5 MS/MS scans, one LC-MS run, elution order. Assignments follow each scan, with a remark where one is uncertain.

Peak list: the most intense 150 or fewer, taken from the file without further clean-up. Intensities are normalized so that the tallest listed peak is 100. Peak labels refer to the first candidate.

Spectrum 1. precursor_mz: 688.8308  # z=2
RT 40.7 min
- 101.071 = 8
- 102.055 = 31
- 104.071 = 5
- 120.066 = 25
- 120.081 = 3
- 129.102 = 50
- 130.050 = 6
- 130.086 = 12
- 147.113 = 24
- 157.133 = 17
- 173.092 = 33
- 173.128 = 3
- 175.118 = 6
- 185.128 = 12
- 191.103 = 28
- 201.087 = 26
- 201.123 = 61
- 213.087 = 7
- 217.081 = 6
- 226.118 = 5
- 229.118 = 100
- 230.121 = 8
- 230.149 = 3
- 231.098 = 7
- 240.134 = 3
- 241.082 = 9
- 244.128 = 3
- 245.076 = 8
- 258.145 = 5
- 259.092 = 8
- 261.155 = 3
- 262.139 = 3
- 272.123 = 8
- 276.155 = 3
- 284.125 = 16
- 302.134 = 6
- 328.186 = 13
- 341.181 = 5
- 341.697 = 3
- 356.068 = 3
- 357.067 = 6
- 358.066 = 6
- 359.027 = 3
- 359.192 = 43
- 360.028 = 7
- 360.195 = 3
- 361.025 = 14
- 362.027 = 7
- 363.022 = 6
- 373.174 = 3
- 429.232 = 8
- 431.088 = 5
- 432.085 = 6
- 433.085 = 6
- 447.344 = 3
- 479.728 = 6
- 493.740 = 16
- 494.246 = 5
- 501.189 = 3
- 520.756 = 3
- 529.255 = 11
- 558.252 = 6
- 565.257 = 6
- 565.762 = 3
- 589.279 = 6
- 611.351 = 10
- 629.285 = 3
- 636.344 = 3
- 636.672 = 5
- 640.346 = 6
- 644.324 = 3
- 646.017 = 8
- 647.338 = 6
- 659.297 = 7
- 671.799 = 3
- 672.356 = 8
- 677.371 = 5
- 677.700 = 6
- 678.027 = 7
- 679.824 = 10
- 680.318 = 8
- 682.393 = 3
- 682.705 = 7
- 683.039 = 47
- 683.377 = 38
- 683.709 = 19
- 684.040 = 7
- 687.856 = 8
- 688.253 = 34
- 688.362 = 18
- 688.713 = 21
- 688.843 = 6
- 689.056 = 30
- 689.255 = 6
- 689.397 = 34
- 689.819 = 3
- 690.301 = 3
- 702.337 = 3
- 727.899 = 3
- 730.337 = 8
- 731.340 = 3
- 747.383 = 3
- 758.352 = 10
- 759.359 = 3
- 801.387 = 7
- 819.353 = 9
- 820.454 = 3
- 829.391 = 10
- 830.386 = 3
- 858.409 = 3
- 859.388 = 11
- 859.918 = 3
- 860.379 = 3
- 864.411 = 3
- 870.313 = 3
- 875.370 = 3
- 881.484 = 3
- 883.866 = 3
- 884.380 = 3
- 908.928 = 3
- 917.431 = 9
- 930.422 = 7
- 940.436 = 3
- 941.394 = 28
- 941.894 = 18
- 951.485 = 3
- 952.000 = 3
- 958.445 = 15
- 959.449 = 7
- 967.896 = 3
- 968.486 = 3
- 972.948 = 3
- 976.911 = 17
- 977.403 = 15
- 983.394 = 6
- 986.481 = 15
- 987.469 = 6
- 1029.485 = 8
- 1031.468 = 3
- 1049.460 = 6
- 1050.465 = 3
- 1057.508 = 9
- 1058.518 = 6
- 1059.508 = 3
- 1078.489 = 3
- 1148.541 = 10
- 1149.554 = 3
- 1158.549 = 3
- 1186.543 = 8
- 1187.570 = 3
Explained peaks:
y1 +T: 120.066
y2 +A: 191.103
y10: 1049.460
y11 +V: 1148.541
b2 +VE: 229.118
b3 +V: 328.186
b4 +T: 429.232
b6 +KD: 672.356
b7 +E: 801.387
b8 +G: 858.409
b9 +Q: 986.481
b9++: 493.740
b10 +A: 1057.508
b10++: 529.255
b11 +E: 1186.543
y1-H2O: 102.055
y2-H2O: 173.092
y3-H2O: 302.134
y4-H2O: 373.174
y6-H2O: 558.252
y9-H2O: 930.422
y10-H2O: 1031.468
b10-NH3++: 520.756
a2: 201.123
p-H2O++: 679.824
p-NH3++: 680.318
int(AEA): 272.123
imm(Q): 101.071
b2 isotope: 230.121
b9++ isotope: 494.246
y10 isotope: 1050.465
b10 isotope: 1058.518
y11 isotope: 1149.554
Hits:
- VEVTKDEGQAEAT | 99%
Explained intensity: 32%

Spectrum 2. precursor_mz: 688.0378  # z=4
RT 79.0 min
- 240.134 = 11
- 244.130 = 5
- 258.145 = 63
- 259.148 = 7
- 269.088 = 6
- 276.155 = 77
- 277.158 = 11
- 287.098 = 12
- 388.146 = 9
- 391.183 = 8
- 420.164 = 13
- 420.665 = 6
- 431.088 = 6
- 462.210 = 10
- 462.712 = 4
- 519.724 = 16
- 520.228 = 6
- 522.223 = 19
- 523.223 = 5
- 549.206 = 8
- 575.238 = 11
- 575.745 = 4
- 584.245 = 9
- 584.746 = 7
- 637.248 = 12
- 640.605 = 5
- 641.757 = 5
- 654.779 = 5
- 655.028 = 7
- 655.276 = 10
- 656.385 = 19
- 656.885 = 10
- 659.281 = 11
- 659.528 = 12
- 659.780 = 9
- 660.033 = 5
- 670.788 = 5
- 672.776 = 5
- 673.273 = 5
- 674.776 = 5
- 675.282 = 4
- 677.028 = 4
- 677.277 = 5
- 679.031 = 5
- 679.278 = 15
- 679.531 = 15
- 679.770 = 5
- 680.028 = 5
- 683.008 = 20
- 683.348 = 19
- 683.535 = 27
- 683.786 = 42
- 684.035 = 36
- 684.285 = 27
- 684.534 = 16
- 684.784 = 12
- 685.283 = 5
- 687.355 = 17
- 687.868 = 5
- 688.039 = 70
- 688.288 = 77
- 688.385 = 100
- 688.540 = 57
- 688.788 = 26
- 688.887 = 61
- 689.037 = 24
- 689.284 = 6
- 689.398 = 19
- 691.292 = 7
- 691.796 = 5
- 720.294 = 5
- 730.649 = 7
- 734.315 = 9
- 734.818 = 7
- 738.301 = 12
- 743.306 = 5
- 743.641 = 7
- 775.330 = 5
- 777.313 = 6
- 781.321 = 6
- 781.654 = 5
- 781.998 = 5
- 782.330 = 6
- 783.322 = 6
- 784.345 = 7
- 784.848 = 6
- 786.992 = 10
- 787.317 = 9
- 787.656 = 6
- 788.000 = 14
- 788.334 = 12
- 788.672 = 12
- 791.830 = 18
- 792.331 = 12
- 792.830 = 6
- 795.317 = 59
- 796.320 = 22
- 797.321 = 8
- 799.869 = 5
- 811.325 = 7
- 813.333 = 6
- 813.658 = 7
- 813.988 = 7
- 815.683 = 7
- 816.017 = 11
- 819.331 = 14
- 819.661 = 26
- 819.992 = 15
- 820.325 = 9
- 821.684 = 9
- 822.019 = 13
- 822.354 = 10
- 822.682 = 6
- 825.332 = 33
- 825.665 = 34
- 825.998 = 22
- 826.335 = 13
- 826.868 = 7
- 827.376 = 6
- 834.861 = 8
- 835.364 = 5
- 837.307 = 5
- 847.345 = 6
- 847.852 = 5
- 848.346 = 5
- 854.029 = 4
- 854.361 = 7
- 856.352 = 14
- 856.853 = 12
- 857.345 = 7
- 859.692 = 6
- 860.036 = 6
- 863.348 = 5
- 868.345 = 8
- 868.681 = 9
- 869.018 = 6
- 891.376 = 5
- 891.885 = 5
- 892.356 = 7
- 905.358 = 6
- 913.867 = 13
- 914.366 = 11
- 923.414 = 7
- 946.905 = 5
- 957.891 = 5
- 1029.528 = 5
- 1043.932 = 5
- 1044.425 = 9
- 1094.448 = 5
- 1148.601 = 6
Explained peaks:
y2 +EK: 276.155
y3 +D: 391.183
y4 +M: 522.223
y5 +D: 637.248
y6 +T: 738.301
y7 +G: 795.317
y8 +K: 923.414
y8++: 462.210
y9++ +D: 519.724
y10++ +E: 584.245
y11++ +D: 641.757
y12++ +V: 691.292
y15++ +GTL: 826.868
y19+++: 730.649
y21+++ +GD: 788.000
y22+++ +T: 821.684
y23+++ +N: 859.692
y24++++ +G: 659.281
b3 +DGN: 287.098
b4 +T: 388.146
b7 +GDI: 673.273
b10++ +KE(+37.95)E: 549.206
b14++: 734.315
b15++ +D: 791.830
b16++ +E: 856.352
b17++ +D: 913.867
b21+++: 743.306
b22+++ +M: 786.992
b23+++ +D: 825.332
b24+++ +E: 868.345
y2-H2O: 258.145
y7-H2O: 777.313
y10-H2O++: 575.238
b3-H2O: 269.088
b8-NH3: 784.345
b15-NH3++: 783.322
b16-H2O++: 847.345
b17-NH3++: 905.358
p-H2O++++: 683.535
p-NH3++++: 683.786
p++++: 688.039
int(DK): 244.130
y2-H2O isotope: 259.148
y2 isotope: 277.158
y8++ isotope: 462.712
y9++ isotope: 520.228
y4 isotope: 523.223
y10-H2O++ isotope: 575.745
y10++ isotope: 584.746
y24++++ isotope: 659.528
y24++++ 2nd isotope: 659.780
y24++++ 3rd isotope: 660.033
p-NH3++++ isotope: 684.035
p-NH3++++ 2nd isotope: 684.285
p-NH3++++ 3rd isotope: 684.534
p++++ isotope: 688.288
p++++ 2nd isotope: 688.540
p++++ 3rd isotope: 688.788
y12++ isotope: 691.796
b14++ isotope: 734.818
b21+++ isotope: 743.641
y21+++ isotope: 788.334
y21+++ 2nd isotope: 788.672
b15++ isotope: 792.331
b15++ 2nd isotope: 792.830
y7 isotope: 796.320
y7 2nd isotope: 797.321
y22+++ isotope: 822.019
y22+++ 2nd isotope: 822.354
y22+++ 3rd isotope: 822.682
b23+++ isotope: 825.665
b23+++ 2nd isotope: 825.998
b23+++ 3rd isotope: 826.335
y15++ isotope: 827.376
b16-H2O++ isotope: 847.852
b16++ isotope: 856.853
b24+++ isotope: 868.681
b24+++ 2nd isotope: 869.018
b17++ isotope: 914.366
Hits:
- DGNTGDIKEEGTLVDEDKGTDMDEK, carrying a calcium ion in place of two protons (+37.947 Da) at an undetermined site | 90%

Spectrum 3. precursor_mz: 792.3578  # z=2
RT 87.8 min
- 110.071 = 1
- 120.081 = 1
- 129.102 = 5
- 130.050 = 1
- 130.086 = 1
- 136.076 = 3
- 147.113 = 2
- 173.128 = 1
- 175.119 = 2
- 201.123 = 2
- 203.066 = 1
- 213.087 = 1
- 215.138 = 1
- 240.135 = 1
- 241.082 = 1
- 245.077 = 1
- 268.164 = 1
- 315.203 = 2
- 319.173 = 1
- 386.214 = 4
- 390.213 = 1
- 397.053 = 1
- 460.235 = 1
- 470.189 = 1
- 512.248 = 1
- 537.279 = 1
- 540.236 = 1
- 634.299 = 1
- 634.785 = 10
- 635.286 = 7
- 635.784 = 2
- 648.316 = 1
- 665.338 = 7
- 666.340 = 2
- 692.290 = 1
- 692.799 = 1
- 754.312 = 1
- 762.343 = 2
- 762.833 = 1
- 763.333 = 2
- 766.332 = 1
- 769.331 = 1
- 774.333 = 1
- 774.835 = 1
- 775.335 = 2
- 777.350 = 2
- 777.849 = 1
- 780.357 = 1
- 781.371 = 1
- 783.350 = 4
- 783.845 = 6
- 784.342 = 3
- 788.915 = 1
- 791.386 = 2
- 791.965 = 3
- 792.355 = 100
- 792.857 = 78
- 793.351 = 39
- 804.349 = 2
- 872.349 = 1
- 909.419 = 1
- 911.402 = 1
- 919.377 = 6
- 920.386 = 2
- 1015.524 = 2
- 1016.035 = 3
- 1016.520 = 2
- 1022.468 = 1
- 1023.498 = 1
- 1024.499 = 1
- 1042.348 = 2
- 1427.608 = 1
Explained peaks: nothing assigned
Hits: not identified

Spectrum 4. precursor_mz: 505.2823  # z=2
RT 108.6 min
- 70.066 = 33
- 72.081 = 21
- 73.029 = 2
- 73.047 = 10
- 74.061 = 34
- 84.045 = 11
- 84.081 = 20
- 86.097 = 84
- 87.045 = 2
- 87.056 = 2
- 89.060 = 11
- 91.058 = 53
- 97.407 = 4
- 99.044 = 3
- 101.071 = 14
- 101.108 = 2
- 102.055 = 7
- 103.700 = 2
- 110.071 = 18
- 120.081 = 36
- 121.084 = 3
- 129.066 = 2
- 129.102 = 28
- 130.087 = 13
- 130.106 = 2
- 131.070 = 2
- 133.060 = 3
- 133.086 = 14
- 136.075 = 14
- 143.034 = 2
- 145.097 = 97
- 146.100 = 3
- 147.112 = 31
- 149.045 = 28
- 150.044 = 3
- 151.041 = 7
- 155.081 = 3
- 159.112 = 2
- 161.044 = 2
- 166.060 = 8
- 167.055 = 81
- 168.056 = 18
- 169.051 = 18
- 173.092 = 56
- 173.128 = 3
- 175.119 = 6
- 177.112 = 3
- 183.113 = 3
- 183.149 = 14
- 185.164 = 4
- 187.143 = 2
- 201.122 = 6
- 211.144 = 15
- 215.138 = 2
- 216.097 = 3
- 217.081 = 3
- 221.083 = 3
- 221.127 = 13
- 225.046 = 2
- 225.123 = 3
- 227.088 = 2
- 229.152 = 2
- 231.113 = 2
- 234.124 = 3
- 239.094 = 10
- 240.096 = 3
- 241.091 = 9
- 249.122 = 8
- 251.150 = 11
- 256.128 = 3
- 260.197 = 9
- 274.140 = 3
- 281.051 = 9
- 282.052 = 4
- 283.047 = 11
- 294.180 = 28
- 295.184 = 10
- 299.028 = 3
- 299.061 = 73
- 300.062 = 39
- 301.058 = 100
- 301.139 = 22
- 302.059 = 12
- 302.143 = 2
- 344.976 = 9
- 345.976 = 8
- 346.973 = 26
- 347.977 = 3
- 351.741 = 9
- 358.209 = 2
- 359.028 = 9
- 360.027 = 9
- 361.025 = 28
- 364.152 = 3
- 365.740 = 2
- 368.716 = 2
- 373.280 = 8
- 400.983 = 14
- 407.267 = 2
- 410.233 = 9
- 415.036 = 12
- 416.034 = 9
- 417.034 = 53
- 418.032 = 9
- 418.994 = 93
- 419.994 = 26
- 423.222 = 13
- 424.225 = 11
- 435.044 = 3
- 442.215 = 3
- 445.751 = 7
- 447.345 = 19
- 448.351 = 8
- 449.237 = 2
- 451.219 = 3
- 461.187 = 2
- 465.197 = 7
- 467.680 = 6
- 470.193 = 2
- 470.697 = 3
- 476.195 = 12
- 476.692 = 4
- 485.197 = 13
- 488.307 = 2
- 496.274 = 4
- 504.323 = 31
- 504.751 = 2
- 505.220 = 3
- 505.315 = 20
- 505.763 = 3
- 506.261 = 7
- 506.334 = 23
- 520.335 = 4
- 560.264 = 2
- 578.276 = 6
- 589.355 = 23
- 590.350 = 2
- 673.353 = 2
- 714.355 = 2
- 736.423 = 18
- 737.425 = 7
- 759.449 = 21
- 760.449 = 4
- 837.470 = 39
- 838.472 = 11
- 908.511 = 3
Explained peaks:
y1 +K: 147.112
y2 +L: 260.197
y3 +I: 373.280
y4 +D: 488.307
y5 +T: 589.355
y6 +F: 736.423
y6++: 368.716
y7 +T: 837.470
y8 +A: 908.511
b2 +TA: 173.092
b3 +T: 274.140
y1-H2O: 129.102
y1-NH3: 130.087
y7-H2O++: 410.233
y8-H2O++: 445.751
b2-H2O: 155.081
b3-H2O: 256.128
a1: 74.061
a2: 145.097
p-H2O++: 496.274
int(FTD): 364.152
int(TFTD): 465.197
imm(K-NH3): 84.081
imm(L/I): 86.097
imm(K): 101.108
imm(F): 120.081
imm(F) isotope: 121.084
y1-H2O isotope: 130.106
a2 isotope: 146.100
y6 isotope: 737.425
y7 isotope: 838.472
Hits:
- TATFTDILK | 99%
Explained intensity: 29%

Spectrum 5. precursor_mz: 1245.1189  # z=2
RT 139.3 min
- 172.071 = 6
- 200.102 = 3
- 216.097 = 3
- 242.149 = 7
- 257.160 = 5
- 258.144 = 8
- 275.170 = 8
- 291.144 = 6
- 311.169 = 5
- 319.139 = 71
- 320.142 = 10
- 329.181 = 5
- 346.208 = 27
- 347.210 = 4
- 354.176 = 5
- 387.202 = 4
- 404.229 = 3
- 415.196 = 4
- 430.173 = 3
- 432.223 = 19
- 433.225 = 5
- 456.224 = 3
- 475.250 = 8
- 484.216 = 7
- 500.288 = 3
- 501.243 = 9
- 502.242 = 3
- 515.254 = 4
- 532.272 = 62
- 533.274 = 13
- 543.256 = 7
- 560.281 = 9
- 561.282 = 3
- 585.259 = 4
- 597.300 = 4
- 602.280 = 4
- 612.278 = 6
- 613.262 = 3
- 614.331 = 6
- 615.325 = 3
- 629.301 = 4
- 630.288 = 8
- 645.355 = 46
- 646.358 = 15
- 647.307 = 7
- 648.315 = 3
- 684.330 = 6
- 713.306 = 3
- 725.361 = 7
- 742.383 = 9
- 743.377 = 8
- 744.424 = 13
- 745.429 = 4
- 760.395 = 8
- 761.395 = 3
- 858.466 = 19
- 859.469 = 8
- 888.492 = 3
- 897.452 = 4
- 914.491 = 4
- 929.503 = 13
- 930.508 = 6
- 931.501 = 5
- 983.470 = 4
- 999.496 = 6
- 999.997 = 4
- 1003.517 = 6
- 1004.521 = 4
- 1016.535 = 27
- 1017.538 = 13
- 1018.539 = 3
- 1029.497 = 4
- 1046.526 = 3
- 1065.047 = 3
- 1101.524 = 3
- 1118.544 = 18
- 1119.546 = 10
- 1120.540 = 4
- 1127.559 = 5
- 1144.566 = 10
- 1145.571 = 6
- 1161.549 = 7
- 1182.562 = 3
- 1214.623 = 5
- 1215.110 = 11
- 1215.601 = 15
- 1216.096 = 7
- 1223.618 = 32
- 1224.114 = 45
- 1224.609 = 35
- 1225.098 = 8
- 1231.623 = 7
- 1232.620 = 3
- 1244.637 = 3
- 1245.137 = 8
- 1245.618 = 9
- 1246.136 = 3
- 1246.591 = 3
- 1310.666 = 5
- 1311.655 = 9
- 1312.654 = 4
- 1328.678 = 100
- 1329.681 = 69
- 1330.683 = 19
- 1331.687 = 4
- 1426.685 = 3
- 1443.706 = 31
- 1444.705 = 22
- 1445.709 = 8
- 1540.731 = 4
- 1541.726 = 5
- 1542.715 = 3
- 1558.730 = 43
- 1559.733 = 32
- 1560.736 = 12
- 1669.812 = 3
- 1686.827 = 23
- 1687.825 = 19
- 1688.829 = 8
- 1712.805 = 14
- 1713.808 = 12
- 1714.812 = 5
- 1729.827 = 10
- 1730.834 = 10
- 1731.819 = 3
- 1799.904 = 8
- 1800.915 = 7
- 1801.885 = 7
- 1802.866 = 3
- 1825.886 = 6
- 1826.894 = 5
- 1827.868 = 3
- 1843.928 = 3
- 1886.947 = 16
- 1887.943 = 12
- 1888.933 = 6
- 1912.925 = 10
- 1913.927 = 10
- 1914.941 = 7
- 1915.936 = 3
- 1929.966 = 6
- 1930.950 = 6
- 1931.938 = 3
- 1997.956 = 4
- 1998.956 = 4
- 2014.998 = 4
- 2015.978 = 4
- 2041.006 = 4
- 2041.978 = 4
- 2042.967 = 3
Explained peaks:
y2 +QK: 275.170
y3 +A: 346.208
y4 +E: 475.250
y5 +G: 532.272
y6 +L: 645.355
y7 +V: 744.424
y8 +N: 858.466
y9 +A: 929.503
y10 +S: 1016.535
y12 +SQ: 1231.623
y13 +P: 1328.678
y14 +D: 1443.706
y15 +D: 1558.730
y16 +K(+43.01): 1729.827
y19++ +QSL: 1029.497
b2 +NG: 172.071
b3 +F: 319.139
b4 +I: 432.223
b5 +Q: 560.281
b6 +S: 647.307
b7 +L: 760.395
b9 +K(+43.01)D: 1046.526
b10 +D: 1161.549
y2-H2O: 257.160
y2-NH3: 258.144
y3-NH3: 329.181
y11-NH3: 1127.559
y13-H2O: 1310.666
y13-NH3: 1311.655
y14-NH3: 1426.685
y15-H2O: 1540.731
y16-NH3: 1712.805
y17-NH3: 1825.886
y18-NH3: 1912.925
b4-NH3: 415.196
b5-NH3: 543.256
b6-H2O: 629.301
b6-NH3: 630.288
b7-H2O: 742.383
b19-NH3: 1997.956
a3: 291.144
a4: 404.229
int(AQ): 200.102
int(QS): 216.097
int(IQ): 242.149
int(PSQSAN): 585.259
b3 isotope: 320.142
y3 isotope: 347.210
b4 isotope: 433.225
y5 isotope: 533.274
b5 isotope: 561.282
y6 isotope: 646.358
b6 isotope: 648.315
y7 isotope: 745.429
b7 isotope: 761.395
y8 isotope: 859.469
y9 isotope: 930.508
y10 isotope: 1017.538
y10 2nd isotope: 1018.539
y12 isotope: 1232.620
y13-NH3 isotope: 1312.654
y13 isotope: 1329.681
y13 2nd isotope: 1330.683
y13 3rd isotope: 1331.687
y14 isotope: 1444.705
y14 2nd isotope: 1445.709
y15-H2O isotope: 1541.726
y15 isotope: 1559.733
y15 2nd isotope: 1560.736
y16-NH3 isotope: 1713.808
y16-NH3 2nd isotope: 1714.812
y16 isotope: 1730.834
y17-NH3 isotope: 1826.894
y18-NH3 isotope: 1913.927
y18-NH3 2nd isotope: 1914.941
y18-NH3 3rd isotope: 1915.936
b19-NH3 isotope: 1998.956
Hits:
- NGFIQSLK(+43.01)DDPSQSANVLGEAQK | 90%
Explained intensity: 65%

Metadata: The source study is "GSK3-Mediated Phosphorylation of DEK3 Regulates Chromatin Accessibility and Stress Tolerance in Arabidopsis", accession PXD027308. The specimen is from Arabidopsis thaliana. The digestion used trypsin. Tandem mass spectra were obtained on Q Exactive by means of HCD fragmentation.